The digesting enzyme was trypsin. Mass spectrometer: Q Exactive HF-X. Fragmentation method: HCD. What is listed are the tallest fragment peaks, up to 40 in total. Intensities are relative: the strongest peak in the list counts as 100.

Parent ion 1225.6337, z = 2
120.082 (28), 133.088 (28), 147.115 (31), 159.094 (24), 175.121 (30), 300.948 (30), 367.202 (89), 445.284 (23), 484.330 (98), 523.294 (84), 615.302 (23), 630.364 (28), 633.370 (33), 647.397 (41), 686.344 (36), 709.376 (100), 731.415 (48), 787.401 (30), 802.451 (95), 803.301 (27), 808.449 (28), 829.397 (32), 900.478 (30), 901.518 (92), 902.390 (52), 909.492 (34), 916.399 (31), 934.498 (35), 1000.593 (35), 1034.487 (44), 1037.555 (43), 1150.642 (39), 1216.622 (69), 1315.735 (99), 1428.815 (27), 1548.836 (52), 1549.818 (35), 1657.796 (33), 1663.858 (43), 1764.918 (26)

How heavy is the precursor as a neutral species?
2449.253 Da, the result of (m/z minus 1.00728) times 2.

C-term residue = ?
Lysine (K).

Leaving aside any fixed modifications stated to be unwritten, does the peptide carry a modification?
Negative.

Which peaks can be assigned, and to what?
y1 +K = 147.115, y3 +GY = 367.202, y5 +GV = 523.294, y6 +W = 709.376, y7 +V = 808.449, y8 +T = 909.492, y9 +Q = 1037.555, y10 +I = 1150.642, y14 = 1549.818, y15 +N = 1663.858, y16 +T = 1764.918, b5 = 615.302, b6 +A = 686.344, b7 +T = 787.401, p-18^2 = 1216.622, Imm-W = 159.094

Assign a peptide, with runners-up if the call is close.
{"DKIEEATNGDQVIQTVWGVGYK": "99%"}

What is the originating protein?
Response regulator transcription factor (KII88_02660, A0AB35FYC8, Leuconostoc gelidum), residues 204 to 225.

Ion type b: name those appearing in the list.
b5, b6 and b7.